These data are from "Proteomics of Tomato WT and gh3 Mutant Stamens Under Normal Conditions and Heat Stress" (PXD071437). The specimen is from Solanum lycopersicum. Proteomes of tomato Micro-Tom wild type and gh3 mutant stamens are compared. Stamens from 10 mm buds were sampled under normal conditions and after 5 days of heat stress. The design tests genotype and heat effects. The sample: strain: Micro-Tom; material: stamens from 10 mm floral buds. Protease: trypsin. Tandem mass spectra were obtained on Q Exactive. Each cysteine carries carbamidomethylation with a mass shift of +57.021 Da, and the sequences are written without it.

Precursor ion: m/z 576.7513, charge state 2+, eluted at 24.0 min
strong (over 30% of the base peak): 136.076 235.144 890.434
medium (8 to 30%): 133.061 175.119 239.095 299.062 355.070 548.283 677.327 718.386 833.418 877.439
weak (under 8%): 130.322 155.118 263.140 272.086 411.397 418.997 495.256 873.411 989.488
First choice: DCSIEASSQR
Probability correct: 90%
Mods: only the fixed ones | Error: +0.3 ppm | Intensity explained: 12% | Cleavages seen: 4 of 9 | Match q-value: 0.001 | Protein: alpha-L-fucosidase (A0A3Q7FFW4) | Protein's organism: Solanum lycopersicum | Residues the ladder does not order: D1-C2, S3-I4, A6-Q9
Annotated peaks:
175.119: y1
548.283: y5
677.327: y6
877.439: y8